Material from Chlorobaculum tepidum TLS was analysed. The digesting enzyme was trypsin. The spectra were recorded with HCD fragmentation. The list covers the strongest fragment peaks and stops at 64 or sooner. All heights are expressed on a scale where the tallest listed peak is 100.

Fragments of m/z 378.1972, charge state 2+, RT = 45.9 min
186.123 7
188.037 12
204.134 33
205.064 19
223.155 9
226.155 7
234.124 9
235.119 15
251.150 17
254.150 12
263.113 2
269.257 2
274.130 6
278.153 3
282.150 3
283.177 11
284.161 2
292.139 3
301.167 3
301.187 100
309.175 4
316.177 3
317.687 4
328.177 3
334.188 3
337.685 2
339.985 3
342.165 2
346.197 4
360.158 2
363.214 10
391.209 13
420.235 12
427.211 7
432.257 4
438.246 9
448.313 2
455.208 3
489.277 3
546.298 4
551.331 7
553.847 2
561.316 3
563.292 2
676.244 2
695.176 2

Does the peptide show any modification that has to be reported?
Yes. Mods: oxidation on M2.

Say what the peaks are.
204.134 -> y2 +GK | 301.187 -> y3 +P | 438.246 -> y4 +H | 551.331 -> y5 +L | 205.064 -> b2 +GM[Oxidation] | 455.208 -> b4 +LH | 186.123 -> y2-H2O | 283.177 -> y3-H2O | 284.161 -> y3-NH3 | 420.235 -> y4-H2O | 254.150 -> b3-CH4SO | 391.209 -> b4-CH4SO | 427.211 -> a4 | 346.197 -> prec-CH4SO²⁺ | 223.155 -> internal-LH-CO | 235.119 -> internal-HP | 251.150 -> internal-LH | 292.139 -> internal-HPG

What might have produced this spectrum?
GM[Oxidation]LHPGK
Match probability: 98%
Other possibilities: nothing close